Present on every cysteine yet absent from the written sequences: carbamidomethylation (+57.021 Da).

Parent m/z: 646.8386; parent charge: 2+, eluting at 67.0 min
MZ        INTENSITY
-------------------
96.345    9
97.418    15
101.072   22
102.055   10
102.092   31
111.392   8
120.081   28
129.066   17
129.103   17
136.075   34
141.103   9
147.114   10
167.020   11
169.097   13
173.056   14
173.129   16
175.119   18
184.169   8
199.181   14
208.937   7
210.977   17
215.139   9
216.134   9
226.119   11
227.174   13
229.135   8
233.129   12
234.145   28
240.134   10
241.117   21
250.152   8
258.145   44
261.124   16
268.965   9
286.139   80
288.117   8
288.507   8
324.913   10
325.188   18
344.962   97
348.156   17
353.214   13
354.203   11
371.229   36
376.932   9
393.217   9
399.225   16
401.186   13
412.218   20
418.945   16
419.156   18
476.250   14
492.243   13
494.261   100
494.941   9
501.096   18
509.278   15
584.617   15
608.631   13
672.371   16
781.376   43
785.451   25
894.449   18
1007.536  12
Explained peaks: 147.114 (y1+) | 234.145 (y2+) | 494.261 (y4+) | 781.376 (y7+) | 894.449 (y8+) | 1007.536 (y9+) | 173.056 (b2+) | 286.139 (b3+) | 399.225 (b4+) | 129.103 (y1-H2O+) | 216.134 (y2-H2O+) | 476.250 (y4-H2O+) | 258.145 (a3+) | 371.229 (a4+) | 288.117 (int(TAD)) | 348.156 (int(PYS)) | 136.075 (Y immonium)
Top candidate: N[Deamidated]GLLITADPYSK
Match confidence: very strong
Mods: deamidation on N1
Calculated mass: 1291.6660 Da
Intensity explained: 41%
Bond coverage: 7 of 11
Measured neutral mass: 1291.663 Da

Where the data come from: Peptides were generated by digestion with trypsin. Which instrument and fragmentation? Q Exactive and HCD.